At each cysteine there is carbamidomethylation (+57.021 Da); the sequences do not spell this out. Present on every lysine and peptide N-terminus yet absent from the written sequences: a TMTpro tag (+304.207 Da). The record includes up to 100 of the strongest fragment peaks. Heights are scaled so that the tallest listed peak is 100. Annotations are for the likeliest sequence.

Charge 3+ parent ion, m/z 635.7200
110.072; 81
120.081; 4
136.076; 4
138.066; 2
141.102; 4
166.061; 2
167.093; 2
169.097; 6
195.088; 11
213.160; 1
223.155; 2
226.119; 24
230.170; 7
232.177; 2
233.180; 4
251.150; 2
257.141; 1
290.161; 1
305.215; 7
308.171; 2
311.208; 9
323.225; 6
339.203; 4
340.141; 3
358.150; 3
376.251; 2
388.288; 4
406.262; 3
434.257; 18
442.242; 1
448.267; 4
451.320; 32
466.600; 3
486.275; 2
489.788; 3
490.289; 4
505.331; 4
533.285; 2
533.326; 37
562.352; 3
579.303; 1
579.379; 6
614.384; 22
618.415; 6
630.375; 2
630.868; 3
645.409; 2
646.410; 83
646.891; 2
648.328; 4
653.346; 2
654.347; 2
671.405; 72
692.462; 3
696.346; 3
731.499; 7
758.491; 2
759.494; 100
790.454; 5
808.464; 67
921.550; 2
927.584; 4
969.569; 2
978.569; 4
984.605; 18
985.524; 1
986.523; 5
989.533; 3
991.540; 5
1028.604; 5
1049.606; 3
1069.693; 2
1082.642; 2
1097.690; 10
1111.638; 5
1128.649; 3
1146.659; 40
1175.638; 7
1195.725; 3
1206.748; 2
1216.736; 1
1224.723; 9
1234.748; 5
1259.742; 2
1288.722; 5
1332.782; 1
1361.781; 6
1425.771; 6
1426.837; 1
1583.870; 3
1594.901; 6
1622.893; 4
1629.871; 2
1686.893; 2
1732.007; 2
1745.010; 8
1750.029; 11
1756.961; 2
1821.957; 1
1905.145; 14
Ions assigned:
110.07	immonium H
136.08	immonium Y
141.10	internal PA-CO
167.09	internal HG-CO
169.10	internal PA
195.09	internal HG
213.16	internal VL
223.16	internal IH-CO
226.12	internal PAG
251.15	internal IH
305.22	intact tag
308.17	internal GIH
339.20	internal IPAG
358.15	internal HGY
406.26	a1
434.26	b1
451.32	y1
489.79	y6^2+
505.33	a2
533.29	internal PAGIHG
533.33	b2
614.38	y2
618.42	a3
630.38	y9^2+
646.41	b3
671.41	y3
731.50	a4
759.49	b4
790.45	y4-H2O
808.46	y4
921.55	y5
927.58	b6
978.57	y6
984.61	b7
1049.61	y7
1069.69	a8
1097.69	b8
1146.66	y8
1206.75	a9
1216.74	b9-H2O
1234.75	b9
1259.74	y9
1905.15	p
Top candidate: EVLIPAGIHGYK (0.99)
Elemental formula: C77[13C]14H147N17[15N]4O22
Error: +0.1 ppm
Bonds covered: 11 of 11
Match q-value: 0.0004
Protein: Large ribosomal subunit protein mL37 (MRPL37, A0A9F3QS82)
Taxon: Python bivittatus
Precursor neutral mass: 1904.138 Da
Residues the ladder does not order: none

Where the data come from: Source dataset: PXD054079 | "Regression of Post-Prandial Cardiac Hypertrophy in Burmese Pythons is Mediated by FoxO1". The biological source of the sample is Python bivittatus. The study asks how post-prandial cardiac hypertrophy in Burmese pythons regresses during fasting after a meal. Python ventricular tissue from several feeding timepoints (2 pythons per timepoint, 2 preparations per ventricle) was profiled by TMT-based proteomics alongside transcriptomics, and FoxO1 function was tested in cultured cardiomyocytes treated with post-fed python plasma. The sample: material: heart ventricle tissue; mixed: pooled feeding timepoints (TMT multiplex). The protein sample was treated with trypsin for digestion. Acquisition was done on Q Exactive HF-X. The peak lists were processed by MaxQuant, which moves fragments of known charge to their 1+ m/z.